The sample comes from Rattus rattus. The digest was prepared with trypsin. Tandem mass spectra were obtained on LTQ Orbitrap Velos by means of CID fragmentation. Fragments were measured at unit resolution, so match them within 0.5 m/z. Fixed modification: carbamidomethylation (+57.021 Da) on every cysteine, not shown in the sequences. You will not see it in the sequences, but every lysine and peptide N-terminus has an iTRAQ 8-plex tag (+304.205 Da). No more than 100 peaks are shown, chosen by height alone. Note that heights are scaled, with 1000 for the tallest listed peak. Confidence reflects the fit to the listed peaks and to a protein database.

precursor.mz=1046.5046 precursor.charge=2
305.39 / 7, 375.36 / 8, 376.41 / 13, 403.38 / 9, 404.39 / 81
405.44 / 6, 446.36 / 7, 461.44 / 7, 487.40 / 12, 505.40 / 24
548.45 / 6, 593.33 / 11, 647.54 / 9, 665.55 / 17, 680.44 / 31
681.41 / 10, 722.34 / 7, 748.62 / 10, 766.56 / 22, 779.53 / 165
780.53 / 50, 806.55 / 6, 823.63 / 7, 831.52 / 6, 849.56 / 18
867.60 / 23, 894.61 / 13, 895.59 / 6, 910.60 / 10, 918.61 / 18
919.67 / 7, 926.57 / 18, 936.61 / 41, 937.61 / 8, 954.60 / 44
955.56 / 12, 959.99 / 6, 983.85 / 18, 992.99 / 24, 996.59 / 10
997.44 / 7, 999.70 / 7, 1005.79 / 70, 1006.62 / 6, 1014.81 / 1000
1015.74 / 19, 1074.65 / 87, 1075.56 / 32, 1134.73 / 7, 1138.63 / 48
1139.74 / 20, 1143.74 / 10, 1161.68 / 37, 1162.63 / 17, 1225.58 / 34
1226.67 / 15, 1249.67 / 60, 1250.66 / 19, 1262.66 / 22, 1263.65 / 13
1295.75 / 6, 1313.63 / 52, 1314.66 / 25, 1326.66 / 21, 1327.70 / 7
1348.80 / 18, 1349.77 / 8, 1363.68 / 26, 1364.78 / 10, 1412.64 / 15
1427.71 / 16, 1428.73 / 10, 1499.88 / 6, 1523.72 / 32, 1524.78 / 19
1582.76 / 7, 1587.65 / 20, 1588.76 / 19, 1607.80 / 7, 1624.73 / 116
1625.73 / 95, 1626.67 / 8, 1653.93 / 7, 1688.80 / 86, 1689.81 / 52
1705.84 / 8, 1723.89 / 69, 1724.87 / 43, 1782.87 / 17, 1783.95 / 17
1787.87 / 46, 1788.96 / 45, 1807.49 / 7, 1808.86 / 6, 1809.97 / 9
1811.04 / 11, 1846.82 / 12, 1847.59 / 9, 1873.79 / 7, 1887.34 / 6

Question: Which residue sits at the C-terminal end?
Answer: Arginine, i.e. R.

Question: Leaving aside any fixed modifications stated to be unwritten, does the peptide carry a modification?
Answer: Yes, it carries oxidation on M8.

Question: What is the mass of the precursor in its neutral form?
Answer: 2090.995 Da = 2 × (m/z − 1.00728).

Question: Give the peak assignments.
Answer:
y7+	779.53
y15+	1688.80
b1+	404.39
y15+ M+1	1689.81
b9+	1313.63
y7+ M+1	780.53
y10+	1138.63
b6+	954.60
b6-H2O+	936.61
y11+	1225.58
y6+	680.44
b9+ M+1	1314.66
b2+	505.40
b5+	867.60
b4+	766.56
y12+	1326.66
y10+ M+1	1139.74
y14+	1587.65
y14+ M+1	1588.76
y11+ M+1	1226.67
b6+ M+1	955.56
y6+ M+1	681.41
b6-H2O+ M+1	937.61
y12+ M+1	1327.70
b1+ M+1	405.44

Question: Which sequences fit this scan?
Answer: VTCTTSPM[Oxidation]DVSFAEAR
Estimated probability: 99%

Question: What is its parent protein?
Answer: Tubulin-specific chaperone D (Tbcd, A0A8I5ZJB6, Rattus norvegicus), residues 801 to 816 (other genes whose proteins hold it: 1).

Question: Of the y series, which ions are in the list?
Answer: y6, y7, y10, y11, y12, y14 and y15.

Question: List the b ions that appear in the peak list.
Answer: b1, b2, b4, b5, b6 and b9.

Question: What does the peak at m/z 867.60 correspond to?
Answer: Ion b5+ is the peak at m/z 867.60: the first 5 residues (VTCTT), charge 1+.